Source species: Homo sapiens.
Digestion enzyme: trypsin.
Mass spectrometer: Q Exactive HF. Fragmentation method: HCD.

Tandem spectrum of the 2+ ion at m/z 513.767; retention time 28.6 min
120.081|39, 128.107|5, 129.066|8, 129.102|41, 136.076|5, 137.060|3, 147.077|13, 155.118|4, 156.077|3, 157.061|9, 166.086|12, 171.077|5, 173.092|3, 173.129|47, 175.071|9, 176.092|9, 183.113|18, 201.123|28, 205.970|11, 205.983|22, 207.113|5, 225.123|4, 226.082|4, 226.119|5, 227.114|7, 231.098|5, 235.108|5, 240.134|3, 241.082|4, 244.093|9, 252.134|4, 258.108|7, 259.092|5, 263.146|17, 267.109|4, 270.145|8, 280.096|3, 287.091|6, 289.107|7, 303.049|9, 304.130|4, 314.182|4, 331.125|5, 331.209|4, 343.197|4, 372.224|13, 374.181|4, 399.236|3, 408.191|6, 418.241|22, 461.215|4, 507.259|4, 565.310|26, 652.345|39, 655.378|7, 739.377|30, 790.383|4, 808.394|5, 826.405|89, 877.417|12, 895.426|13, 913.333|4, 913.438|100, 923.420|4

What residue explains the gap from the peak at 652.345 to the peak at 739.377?
The gap comes to 87.032. The residue that fits is serine (S), residue mass 87.032.

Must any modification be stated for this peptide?
No reportable modification.

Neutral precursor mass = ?
Evaluating 2 × (m/z − 1.00728) gives 1025.519 Da.

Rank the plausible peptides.
ISSSSFSRVG
ID confidence: confident, 99%

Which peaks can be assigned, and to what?
m/z 120.08: imm F
m/z 147.08: int. SS-CO
m/z 157.06: int. SS-H2O
m/z 173.13: a2
m/z 175.07: int. SS
m/z 183.11: b2-H2O
m/z 201.12: b2
m/z 207.11: int. SF-CO
m/z 235.11: int. SF
m/z 270.15: b3-H2O
m/z 314.18: y3-NH3
m/z 331.21: y3
m/z 418.24: y4
m/z 565.31: y5
m/z 652.35: y6
m/z 739.38: y7
m/z 808.39: y8-H2O
m/z 826.41: y8
m/z 895.43: y9-H2O
m/z 913.44: y9

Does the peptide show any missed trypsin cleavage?
Missed after R8; count 1.

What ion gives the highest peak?
The signal at m/z 913.438 corresponds to y9, namely the last 9 residues (SSSSFSRVG), charge 1+.

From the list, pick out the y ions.
y3, y4, y5, y6, y7, y8 and y9.

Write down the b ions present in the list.
b2.